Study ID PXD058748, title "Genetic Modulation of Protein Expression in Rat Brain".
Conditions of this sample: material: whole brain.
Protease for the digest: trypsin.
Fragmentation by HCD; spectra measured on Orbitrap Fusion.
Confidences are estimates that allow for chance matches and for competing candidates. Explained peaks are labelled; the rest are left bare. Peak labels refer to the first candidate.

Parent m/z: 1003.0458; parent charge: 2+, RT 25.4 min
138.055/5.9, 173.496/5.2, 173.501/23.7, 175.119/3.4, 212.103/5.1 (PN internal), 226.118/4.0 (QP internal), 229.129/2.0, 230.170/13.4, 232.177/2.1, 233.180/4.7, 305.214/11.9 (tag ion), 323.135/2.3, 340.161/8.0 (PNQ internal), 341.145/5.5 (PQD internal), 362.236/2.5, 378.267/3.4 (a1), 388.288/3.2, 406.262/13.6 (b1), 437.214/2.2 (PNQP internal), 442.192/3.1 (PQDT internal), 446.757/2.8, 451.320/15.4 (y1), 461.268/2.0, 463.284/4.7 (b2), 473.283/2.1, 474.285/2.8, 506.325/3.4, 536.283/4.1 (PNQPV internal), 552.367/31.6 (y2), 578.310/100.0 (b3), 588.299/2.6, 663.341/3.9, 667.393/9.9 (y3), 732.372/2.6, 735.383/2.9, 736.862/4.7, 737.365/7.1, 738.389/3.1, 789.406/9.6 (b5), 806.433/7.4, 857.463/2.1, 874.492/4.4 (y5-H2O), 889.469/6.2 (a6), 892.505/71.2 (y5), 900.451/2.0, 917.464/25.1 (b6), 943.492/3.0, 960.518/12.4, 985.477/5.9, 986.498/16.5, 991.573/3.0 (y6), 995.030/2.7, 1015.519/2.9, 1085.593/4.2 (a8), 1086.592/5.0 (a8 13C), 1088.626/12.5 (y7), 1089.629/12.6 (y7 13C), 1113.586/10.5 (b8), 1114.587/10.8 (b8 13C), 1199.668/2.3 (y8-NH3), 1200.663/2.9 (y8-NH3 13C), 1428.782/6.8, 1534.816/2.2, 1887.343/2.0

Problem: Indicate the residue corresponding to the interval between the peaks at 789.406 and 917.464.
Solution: For a gap of 128.058, the match is glutamine (Q), with residue mass 128.059.

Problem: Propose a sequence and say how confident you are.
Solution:
1) [TMTpro]-TGDPNQPVPQDTK[TMTpro] (99%)

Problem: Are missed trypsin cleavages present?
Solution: None were missed.

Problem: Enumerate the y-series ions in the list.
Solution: y1, y2, y3, y5, y6 and y7.